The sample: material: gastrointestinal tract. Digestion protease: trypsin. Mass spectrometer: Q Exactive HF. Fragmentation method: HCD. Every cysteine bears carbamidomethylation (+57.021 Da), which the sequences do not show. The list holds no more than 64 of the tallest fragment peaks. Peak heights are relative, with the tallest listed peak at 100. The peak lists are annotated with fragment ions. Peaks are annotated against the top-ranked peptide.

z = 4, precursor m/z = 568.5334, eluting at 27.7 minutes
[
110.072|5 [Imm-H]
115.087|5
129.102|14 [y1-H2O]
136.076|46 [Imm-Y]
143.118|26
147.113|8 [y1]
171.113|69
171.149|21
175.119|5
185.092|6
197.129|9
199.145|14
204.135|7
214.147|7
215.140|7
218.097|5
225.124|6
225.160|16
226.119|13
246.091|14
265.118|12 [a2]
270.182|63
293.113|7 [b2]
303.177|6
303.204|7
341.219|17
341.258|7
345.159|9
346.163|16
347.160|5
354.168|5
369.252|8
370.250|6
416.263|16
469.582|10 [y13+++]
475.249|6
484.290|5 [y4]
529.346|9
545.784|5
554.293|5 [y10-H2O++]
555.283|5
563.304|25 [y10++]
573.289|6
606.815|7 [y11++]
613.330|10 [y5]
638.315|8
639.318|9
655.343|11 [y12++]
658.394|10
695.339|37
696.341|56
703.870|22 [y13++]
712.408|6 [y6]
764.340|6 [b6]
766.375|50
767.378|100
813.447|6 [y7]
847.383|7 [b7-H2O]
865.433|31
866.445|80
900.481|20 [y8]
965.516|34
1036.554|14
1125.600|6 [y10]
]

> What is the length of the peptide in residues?
Length: 20 residues.

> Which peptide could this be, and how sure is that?
YEDKVETPPSPQSTVEHTVK (99%)

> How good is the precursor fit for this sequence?
Calculated m/z 568.5339 implies an error of -1.0 ppm.

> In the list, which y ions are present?
y1, y4, y5, y6, y7, y8, y10, y11, y12 and y13.

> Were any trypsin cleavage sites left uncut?
1 left uncut: after K4.